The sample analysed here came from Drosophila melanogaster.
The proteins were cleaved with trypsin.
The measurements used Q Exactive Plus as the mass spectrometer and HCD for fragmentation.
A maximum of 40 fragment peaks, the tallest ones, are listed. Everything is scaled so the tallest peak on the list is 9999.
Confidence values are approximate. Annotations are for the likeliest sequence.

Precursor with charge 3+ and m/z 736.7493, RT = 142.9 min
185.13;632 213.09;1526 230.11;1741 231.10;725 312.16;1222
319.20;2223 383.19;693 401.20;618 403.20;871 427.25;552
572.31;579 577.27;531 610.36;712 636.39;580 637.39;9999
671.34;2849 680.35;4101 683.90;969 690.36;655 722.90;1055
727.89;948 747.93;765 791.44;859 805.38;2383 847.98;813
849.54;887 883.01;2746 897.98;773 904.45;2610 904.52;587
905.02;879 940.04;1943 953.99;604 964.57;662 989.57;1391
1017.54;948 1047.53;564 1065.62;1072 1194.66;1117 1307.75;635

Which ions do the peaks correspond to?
{"y1": 185.13, "b2-H2O": 213.09, "b2": 231.10, "b3-H2O": 312.16, "y5(2+)": 319.20, "b4-H2O": 383.19, "b4": 401.20, "y3": 427.25, "b10(2+)": 572.31, "y5": 637.39, "b12-H2O(2+)": 671.34, "b12(2+)": 680.35, "y12(2+)": 722.90, "b13-H2O(2+)": 727.89, "y13(2+)": 791.44, "y14(2+)": 847.98, "y7": 849.54, "y15(2+)": 904.52, "y15(2+) M+1": 905.02, "y16(2+)": 940.04, "y8": 964.57, "y17(2+)": 989.57, "y9": 1065.62, "y10": 1194.66, "y11": 1307.75}

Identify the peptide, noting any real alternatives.
* ETVAILHHIETDLVPIIER(+10) | 0.99

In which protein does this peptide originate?
Nuclear pore complex protein Nup75 (Nup75, A1YK02), residues 600 to 618; the same sequence is also encoded elsewhere (other genes: 1).

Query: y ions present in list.
y1, y3, y5, y7, y8, y9, y10, y11, y12, y13, y14, y15, y16 and y17.

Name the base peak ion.
m/z 637.39 is y5: the last 5 residues (PIIER), charge 1+.

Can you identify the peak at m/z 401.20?
The annotation at m/z 401.20 is b4, which stands for the first 4 residues (ETVA), charge 1+.